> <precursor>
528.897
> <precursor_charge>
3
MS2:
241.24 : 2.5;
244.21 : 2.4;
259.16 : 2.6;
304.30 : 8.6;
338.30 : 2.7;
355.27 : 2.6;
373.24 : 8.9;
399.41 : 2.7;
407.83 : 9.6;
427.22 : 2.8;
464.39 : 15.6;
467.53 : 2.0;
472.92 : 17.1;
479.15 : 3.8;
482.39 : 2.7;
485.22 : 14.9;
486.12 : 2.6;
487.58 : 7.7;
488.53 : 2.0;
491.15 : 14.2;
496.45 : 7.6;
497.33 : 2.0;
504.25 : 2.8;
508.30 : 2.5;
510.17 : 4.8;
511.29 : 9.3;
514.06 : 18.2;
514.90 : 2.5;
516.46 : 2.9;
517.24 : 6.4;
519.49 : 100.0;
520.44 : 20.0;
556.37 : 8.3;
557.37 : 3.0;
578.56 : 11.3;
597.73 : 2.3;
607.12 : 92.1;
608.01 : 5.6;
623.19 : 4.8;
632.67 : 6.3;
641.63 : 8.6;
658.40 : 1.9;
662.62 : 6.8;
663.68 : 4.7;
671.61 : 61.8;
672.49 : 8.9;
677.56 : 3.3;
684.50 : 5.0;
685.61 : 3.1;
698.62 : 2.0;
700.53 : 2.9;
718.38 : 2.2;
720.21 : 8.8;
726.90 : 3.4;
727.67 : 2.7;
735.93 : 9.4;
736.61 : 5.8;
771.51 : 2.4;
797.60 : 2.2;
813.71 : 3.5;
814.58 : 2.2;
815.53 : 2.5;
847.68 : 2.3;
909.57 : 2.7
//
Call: GGEEGEVLHEEDER [confident]
Elemental formula: C63H97N19O29 | Theoretical neutral mass: 1583.6700 Da | Matched intensity: 60% | Specificity: one end was not made by the enzyme
Peak labels: b3 244.21, y2 304.30, b4 373.24, y6++ 407.83, y7++ 464.39, y12+++ 491.15, y8++ 514.06, b10++ 519.49, y9++ 578.56, y10++ 607.12, b12++ 641.63, b7 658.40, y11++ 671.61, y12++ 735.93

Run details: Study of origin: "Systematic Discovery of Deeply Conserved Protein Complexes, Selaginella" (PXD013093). Origin (species): Selaginella moellendorffii. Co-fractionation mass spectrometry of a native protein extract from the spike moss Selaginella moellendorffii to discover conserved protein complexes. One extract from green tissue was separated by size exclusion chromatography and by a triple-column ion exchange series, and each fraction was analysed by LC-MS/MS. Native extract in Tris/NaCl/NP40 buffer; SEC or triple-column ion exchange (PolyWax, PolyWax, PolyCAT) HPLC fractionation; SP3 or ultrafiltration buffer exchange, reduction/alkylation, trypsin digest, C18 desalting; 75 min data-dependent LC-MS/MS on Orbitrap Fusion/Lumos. Conditions of this sample: run type: fraction series; material: green tissue; extract: native protein extract, size exclusion chromatography; fraction: SEC fraction 04. The proteins underwent trypsin digestion. Instrument used: Orbitrap Fusion Lumos. Fragment masses are of low resolution, good to about 0.5 m/z.